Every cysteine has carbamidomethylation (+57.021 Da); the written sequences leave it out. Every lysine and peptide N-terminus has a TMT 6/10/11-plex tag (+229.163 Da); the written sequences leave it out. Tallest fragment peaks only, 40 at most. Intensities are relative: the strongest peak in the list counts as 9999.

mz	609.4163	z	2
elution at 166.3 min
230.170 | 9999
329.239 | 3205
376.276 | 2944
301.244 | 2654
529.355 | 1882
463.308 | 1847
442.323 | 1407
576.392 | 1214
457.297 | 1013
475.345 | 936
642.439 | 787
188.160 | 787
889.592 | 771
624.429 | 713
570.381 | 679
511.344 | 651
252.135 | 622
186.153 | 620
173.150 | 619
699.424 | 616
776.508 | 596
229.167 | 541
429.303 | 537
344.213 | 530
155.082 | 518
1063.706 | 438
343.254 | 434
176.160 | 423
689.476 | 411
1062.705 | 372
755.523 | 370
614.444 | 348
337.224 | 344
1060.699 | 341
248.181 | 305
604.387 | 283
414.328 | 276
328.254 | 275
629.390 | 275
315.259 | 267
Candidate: VLSIISK (prob. 99%)
PTMs: only the fixed ones; Precursor error: +1.6 ppm; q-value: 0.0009; Order taken from the database: none
Peak identities: 230.170 = tag ion, 301.244 = a1, 329.239 = b1, 376.276 = y1, 414.328 = a2, 442.323 = b2, 463.308 = y2, 511.344 = b3-H2O, 529.355 = b3, 576.392 = y3, 614.444 = a4, 624.429 = b4-H2O, 642.439 = b4, 689.476 = y4, 755.523 = b5, 776.508 = y5, 889.592 = y6

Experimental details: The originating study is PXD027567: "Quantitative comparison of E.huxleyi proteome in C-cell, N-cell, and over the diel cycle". Sample organism: Emiliania huxleyi. Proteolysis was carried out with trypsin. The peptide ions were fragmented by HCD; the mass spectrometer was Q Exactive HF.